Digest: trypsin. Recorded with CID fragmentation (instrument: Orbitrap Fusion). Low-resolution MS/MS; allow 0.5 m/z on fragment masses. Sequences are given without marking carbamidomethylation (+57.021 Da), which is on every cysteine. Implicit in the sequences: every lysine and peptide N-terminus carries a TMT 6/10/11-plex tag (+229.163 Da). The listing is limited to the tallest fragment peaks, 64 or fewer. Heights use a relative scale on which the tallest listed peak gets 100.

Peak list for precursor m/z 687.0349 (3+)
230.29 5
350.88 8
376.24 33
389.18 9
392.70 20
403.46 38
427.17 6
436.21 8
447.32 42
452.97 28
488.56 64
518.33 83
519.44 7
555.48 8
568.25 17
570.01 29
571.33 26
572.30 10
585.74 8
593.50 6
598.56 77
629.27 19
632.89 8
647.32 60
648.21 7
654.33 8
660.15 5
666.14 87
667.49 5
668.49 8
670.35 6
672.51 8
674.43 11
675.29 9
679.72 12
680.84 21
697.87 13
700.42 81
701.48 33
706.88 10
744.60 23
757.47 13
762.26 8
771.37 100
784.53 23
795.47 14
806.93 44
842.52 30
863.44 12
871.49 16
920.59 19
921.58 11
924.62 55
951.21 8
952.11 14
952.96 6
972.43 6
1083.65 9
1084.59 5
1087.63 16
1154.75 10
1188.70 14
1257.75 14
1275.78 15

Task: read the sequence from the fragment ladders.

Charge 3+ and m/z 687.0349 put the neutral mass of the precursor at 2058.083 Da.

Reading from the C-terminal end, the y series starts at water plus a proton (19.018):
y1 376.24: +357.22 = K(+229.16)
y2 447.32: +71.08 = A
y3 518.33: +71.01 = A
y4 647.32: +128.99 = E
y5 784.53: +137.21 = H
y6 871.49: +86.96 = S
y7 972.43: +100.94 = T
From the final y ion to the whole peptide (MH+): 1086.66 = unidentified residues

We read the b series from the N-terminus, starting from a proton (1.007):
b(n) 795.47: +794.46 = unidentified residues
b(n) 924.62: +129.15 = E
b(n) 1087.63: +163.01 = Y
b(n) 1188.70: +101.07 = T
b(n) 1275.78: +87.08 = S

Together the steps give [794.46]EYTSHEAAK, with each open stretch written as its mass.

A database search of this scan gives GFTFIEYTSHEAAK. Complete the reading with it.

[+229.1629]-GFTFI weighs 794.453, for the gap of 794.46.
Total: 2058.083 Da calculated, 2058.083 Da from the precursor.

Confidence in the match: almost certain, 99%
Fragment assignments: 376.24: y1 | 392.70: y5^2 | 436.21: y6^2 | 447.32: y2 | 518.33: y3 | 519.44: y3 iso1 | 568.25: y8^2 | 629.27: b9-H2O^2 or y4-H2O | 632.89: y9^2 | 647.32: y4 | 648.21: y4 iso1 | 654.33: a4 | 697.87: b10-H2O^2 | 706.88: b10^2 | 771.37: b11^2 | 784.53: y5 | 795.47: b5 | 806.93: b12^2 | 842.52: b13^2 | 871.49: y6 | 924.62: b6 | 972.43: y7 | 1087.63: b7 | 1188.70: b8 | 1275.78: b9